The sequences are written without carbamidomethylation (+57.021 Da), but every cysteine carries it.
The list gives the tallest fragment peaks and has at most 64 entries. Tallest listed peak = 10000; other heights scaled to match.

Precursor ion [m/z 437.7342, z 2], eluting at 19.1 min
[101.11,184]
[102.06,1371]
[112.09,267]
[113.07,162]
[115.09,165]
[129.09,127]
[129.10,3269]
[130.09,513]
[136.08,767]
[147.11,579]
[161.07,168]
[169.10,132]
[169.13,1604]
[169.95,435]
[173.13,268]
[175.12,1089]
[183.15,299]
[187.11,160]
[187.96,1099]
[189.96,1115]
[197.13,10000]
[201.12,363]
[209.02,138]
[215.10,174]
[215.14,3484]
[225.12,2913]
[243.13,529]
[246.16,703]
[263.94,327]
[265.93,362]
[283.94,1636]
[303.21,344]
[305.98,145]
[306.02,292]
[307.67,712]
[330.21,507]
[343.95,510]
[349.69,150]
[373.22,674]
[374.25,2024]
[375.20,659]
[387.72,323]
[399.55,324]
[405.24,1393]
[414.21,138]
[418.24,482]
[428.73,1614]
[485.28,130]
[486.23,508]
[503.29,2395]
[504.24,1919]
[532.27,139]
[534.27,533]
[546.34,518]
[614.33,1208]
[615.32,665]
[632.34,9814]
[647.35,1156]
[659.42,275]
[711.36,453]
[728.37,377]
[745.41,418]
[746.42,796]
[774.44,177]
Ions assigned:
y1: 147.11
y2: 303.21
y3: 374.25
y4: 503.29
y5: 632.34
y6: 745.41
y6²⁺: 373.22
b2: 243.13
y1-H2O: 129.10
y1-NH3: 130.09
y4-H2O: 485.28
y5-H2O: 614.33
y5-NH3: 615.32
y5-H2O²⁺: 307.67
b2-H2O: 225.12
a1: 102.06
a2: 215.14
precursor-H2O²⁺: 428.73
EEAR internal: 486.23
immonium K: 101.11
immonium R-NH3: 112.09
Peptide: ELEEARK
Estimated confidence: 99%
Modified residues: none | Formula: C36H63N11O14 | Bond coverage: 6 of 6 | Neutral mass: 873.454 Da

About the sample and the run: Sample source (organism): Homo sapiens. Experimental condition: run type: fraction series; material: kidney cortex biopsy, pooled; fraction: gel slice 19. Cleaved with trypsin. The peptides were measured on Q Exactive HF.